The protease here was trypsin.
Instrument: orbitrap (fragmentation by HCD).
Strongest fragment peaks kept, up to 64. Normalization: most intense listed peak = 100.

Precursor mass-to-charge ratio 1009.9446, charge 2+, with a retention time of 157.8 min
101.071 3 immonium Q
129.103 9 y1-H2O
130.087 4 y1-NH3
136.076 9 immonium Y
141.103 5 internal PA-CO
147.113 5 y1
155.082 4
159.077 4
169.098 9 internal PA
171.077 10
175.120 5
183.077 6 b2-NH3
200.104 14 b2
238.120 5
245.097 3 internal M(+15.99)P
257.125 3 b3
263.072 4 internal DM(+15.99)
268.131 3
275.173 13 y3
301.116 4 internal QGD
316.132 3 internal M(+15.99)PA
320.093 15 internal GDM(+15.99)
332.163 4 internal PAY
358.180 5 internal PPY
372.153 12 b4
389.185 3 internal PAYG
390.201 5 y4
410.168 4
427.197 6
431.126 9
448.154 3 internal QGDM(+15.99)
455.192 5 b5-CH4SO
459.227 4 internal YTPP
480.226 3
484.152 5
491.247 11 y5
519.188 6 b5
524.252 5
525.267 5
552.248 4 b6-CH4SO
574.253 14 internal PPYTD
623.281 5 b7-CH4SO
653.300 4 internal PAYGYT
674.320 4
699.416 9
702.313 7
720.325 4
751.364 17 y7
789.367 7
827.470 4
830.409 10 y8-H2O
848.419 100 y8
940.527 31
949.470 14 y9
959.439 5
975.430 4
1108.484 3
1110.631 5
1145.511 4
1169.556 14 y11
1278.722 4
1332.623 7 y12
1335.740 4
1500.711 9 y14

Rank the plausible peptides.
AQGDM(+15.99)PAYGYTPPYTDGAK
Conf.: almost certain

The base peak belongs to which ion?
For m/z 848.419, the assignment is y8: the last 8 residues (PPYTDGAK), charge 1+.

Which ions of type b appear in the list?
b2, b3, b4 and b5.